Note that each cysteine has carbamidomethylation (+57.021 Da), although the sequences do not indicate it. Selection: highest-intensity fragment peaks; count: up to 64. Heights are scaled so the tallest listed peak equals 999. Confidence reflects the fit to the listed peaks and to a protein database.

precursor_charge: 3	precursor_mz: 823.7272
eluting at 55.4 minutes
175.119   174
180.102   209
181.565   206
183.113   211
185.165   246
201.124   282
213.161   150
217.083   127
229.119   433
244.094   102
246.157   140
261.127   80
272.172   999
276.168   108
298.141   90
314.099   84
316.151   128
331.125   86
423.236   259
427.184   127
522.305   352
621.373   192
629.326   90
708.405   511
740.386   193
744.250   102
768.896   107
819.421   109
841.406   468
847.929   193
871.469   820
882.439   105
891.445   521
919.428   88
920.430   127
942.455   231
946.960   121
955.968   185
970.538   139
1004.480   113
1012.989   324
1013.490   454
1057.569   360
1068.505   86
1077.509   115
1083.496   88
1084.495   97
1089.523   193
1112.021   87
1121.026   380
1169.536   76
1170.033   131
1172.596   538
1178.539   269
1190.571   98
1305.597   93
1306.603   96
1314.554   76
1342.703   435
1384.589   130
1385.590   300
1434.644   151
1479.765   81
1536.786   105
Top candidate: LDSENESGTGHK(ac)DSVYSVVFTR - 99%
Modified residues: acetylation on K12 | Calculated mass: 2468.1456 Da | Mass error: +5.7 ppm | Share of listed intensity explained: 65% | Bonds covered: 21 of 21 | Protein match: General transcriptional corepressor TUP1 (TUP1, P16649) | Position in protein: 565-586 | Organism: Saccharomyces cerevisiae | Observed mass: 2468.160 Da | Order taken from the database: none
Assigned peaks: y1 at 175.119, a2 at 201.124, internal SE at 217.083, b2 at 229.119, internal EN at 244.094, y2 at 276.168, b3-H2O at 298.141, b3 at 316.151, internal SEN at 331.125, y3 at 423.236, b4-H2O at 427.184, y4 at 522.305, y5 at 621.373, y6 at 708.405, y12²⁺ at 740.386, y13²⁺ at 768.896, y14²⁺ at 819.421, y15²⁺ at 847.929, y7 at 871.469, y16-H2O²⁺ at 882.439, y16²⁺ at 891.445, y17-H2O²⁺ at 946.960, y17²⁺ at 955.968, y8 at 970.538, y18-NH3²⁺ at 1004.480, y18²⁺ at 1012.989, y18²⁺ 13C at 1013.490, y9 at 1057.569, y19-H2O²⁺ at 1068.505, y19²⁺ at 1077.509, y20-H2O²⁺ at 1112.021, y20²⁺ at 1121.026, y21-H2O²⁺ at 1169.536, y21-NH3²⁺ at 1170.033, y10 at 1172.596, y21²⁺ at 1178.539, y11 at 1342.703, y12 at 1479.765, y13 at 1536.786
Probable second peptide in the scan: IVEDTFTPDLEDPR [z=2] - b2 at 213.161, y2 at 272.172, y5 at 629.326, y7 at 841.406, y8 at 942.455, y9 at 1089.523, y10 at 1190.571, y11 at 1305.597, y12 at 1434.644

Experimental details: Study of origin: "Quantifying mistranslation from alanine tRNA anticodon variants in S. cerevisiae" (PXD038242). Sample origin: Saccharomyces cerevisiae. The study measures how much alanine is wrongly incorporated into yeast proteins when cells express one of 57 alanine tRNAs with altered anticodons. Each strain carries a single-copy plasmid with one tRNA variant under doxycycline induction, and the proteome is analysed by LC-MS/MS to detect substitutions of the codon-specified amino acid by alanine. Sample conditions: material: cells; medium: medium lacking leucine and uracil. Digestion of the proteins employed trypsin. MS instrument: Orbitrap Eclipse | fragmentation: HCD.